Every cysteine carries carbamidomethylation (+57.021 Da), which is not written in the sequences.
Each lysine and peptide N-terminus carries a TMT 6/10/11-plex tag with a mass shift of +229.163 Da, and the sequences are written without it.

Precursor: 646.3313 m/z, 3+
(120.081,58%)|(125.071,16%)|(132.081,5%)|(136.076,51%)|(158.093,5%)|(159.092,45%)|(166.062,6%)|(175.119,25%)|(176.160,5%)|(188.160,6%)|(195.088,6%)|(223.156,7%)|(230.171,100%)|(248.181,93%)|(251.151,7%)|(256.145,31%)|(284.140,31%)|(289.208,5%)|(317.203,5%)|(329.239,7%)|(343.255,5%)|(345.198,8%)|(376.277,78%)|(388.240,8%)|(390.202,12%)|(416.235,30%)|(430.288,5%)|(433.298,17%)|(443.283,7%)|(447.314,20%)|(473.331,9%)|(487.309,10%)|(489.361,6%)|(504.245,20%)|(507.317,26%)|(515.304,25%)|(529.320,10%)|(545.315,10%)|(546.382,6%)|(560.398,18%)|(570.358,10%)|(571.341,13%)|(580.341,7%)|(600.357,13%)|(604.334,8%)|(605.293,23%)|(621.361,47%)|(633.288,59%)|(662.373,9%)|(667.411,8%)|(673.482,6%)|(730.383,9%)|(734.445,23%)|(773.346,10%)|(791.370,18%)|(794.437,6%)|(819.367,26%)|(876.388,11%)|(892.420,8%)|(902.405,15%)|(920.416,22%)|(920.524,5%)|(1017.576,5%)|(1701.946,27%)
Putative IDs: {"CNEWTPWLNMK": 0.99}
PTMs: only the fixed ones | Calculated monoisotopic mass: 1935.9741 Da | Precursor error: -1.0 ppm | Explained intensity: 44% | Bond coverage: 10 of 10 | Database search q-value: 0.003
What each peak is: 159.092 -> Imm-W, 230.171 -> intact tag, 376.277 -> y(1), 390.202 -> b(1), 504.245 -> b(2), 507.317 -> y(2), 604.334 -> y(3)-NH3, 605.293 -> a(3), 621.361 -> y(3), 633.288 -> b(3), 734.445 -> y(4), 791.370 -> a(4), 819.367 -> b(4), 892.420 -> a(5), 902.405 -> b(5)-H2O, 920.416 -> b(5), 920.524 -> y(5), 1017.576 -> y(6)

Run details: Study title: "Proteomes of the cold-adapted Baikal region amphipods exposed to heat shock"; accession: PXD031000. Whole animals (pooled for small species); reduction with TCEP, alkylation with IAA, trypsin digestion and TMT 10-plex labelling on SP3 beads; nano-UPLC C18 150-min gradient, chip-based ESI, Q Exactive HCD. Experimental condition: organism: Eulimnogammarus verrucosus; material: whole body; mixed conditions: heat shock (24.6 °C, 24 h), control 6 °C before and after exposition, pooled reference. Protease for the digest: trypsin. The experiment used Q Exactive as its mass spectrometer. Peaks come from MaxQuant's processed lists, in which most multiply charged fragments are given as 1+.